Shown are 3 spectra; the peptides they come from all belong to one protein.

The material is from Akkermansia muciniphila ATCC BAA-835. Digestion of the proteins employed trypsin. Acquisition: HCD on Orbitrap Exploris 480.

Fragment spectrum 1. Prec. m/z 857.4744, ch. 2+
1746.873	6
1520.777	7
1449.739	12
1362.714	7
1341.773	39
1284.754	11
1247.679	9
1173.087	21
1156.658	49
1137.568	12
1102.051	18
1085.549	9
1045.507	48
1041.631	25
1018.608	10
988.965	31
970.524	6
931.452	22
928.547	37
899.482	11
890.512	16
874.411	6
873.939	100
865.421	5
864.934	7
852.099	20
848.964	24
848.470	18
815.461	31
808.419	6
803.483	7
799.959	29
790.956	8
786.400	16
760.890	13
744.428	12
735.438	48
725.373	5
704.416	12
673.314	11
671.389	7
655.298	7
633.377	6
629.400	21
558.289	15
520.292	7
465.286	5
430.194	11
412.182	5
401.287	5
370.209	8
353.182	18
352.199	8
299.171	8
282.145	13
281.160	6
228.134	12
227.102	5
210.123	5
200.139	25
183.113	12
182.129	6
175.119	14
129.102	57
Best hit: DEKGKDILADVELLR, 99%
Marked peaks:
  175.12 y1
  401.29 y3
  412.18 b4-H2O
  430.19 b4
  558.29 b5
  629.40 y5
  671.39 y12²⁺
  673.31 b6
  735.44 y13²⁺
  744.43 y6
  786.40 b7
  790.96 y14-H2O²⁺
  799.96 y14²⁺
  815.46 y7
  848.47 p-H2O²⁺
  848.96 p-NH3²⁺
  899.48 b8
  928.55 y8
  970.52 b9
  1041.63 y9
  1085.55 b10
  1156.66 y10
  1284.75 y11
  1341.77 y12
Looks chimeric with: QVAAILDDPEASDNDKSVALTMLR, 3+, precursor 858.10. Ions: b2 228.13, b3 299.17, b4 370.21, y4 520.29, y5 633.38, y6 704.42, y7 803.48, y8 890.51, y9 1018.61, y11 1247.68, y12 1362.71, y13 1449.74, y14 1520.78, y16 1746.87

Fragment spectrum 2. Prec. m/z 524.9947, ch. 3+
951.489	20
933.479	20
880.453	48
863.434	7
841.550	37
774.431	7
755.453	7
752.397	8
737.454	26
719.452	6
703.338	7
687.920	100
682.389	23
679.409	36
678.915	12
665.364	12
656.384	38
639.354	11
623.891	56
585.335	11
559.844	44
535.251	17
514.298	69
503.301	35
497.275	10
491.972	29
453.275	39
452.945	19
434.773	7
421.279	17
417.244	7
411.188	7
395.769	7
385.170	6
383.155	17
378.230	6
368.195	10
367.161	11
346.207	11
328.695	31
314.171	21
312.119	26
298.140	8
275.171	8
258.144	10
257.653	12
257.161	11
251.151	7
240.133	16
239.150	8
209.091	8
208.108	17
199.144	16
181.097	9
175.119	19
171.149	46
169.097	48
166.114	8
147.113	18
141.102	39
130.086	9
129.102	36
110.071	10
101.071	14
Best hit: VVQKLHLVPVERR, 99%
Marked peaks:
  101.07 imm Q
  110.07 imm H
  166.11 y2²⁺
  171.15 a2
  175.12 y1
  199.14 b2
  328.70 y5²⁺
  378.23 y6²⁺
  434.77 y7²⁺
  491.97 y12³⁺
  503.30 y8²⁺
  559.84 y9²⁺
  623.89 y10²⁺
  639.35 y5-NH3
  656.38 y5
  678.92 y11-H2O²⁺
  679.41 y11-NH3²⁺
  687.92 y11²⁺
  737.45 y12²⁺
  755.45 y6

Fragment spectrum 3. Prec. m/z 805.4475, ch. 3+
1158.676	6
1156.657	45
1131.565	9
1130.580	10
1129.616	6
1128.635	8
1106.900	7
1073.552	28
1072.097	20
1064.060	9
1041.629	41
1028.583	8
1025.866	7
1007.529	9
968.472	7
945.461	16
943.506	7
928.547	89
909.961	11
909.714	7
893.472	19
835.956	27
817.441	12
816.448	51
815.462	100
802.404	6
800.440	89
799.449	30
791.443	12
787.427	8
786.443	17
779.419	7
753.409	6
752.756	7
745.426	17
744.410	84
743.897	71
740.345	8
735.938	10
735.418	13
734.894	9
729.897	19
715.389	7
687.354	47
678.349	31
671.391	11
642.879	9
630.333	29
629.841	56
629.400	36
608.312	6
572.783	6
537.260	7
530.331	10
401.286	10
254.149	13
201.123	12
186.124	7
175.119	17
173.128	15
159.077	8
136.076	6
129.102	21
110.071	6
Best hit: GTLSSVRDEKGKDILADVELLR, 99%
Marked peaks:
  159.08 b2
  173.13 internal LS-CO
  175.12 y1
  186.12 internal KG
  201.12 internal LS
  254.15 b3-H2O
  401.29 y3
  530.33 y4
  629.40 y5
  629.84 b12²⁺
  642.88 y11²⁺
  671.39 y12²⁺
  678.35 b13-H2O²⁺
  687.35 b13²⁺
  734.89 b14-H2O²⁺
  743.90 b14²⁺
  752.76 y20³⁺
  786.44 y21³⁺
  799.45 p-H2O³⁺
  800.44 b15²⁺
  815.46 y7
  835.96 b16²⁺
  893.47 b17²⁺
  928.55 y8
  945.46 b9
  1007.53 b19²⁺
  1028.58 y18²⁺
  1041.63 y9
  1064.06 b20²⁺
  1072.10 y19²⁺
  1073.55 b10
  1128.64 y20²⁺
  1130.58 b11
  1156.66 y10

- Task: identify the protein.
  Tryptophanase (Amuc_1995, B2UP35).

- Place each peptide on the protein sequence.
  VVQKLHLVPVERR (26-38), GTLSSVRDEKGKDILADVELLR (395-416), DEKGKDILADVELLR (402-416).

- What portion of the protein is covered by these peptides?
  Of 487 residues, they cover 35 (7%).